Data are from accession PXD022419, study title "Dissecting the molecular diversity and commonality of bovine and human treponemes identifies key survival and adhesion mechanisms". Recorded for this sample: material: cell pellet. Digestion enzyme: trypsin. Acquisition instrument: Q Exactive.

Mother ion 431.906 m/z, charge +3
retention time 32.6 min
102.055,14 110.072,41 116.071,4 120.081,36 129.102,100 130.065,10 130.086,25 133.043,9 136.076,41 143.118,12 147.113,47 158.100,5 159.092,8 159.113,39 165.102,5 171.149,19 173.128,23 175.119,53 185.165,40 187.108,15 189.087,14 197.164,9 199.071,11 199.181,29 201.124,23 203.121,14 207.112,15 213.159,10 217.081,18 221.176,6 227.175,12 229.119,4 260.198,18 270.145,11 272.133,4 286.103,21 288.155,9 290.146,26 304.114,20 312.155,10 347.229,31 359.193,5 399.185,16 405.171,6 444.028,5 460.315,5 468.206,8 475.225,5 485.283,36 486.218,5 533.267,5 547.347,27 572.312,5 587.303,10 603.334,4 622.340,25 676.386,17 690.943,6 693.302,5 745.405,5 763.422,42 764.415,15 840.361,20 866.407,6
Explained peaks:
y(1) +R 175.12
y(2) +D 290.15
y(3) +D 405.17
y(4) +K 533.27
y(5) +C(+57.02) 693.30
y(6) +F 840.36
y(2)-H2O 272.13
imm(F) 120.08
imm(C(cam)) 133.04
Best candidate: KILVFC(+57.02)KDDR (highly likely)
Explained intensity: 14%
Probably co-isolated: VSESLSLK (2+), giving y(1) 147.11, b(2) 187.11, y(2) 260.20, y(3) 347.23, y(4) 460.32, y(5) 547.35, y(6) 676.39, y(7) 763.42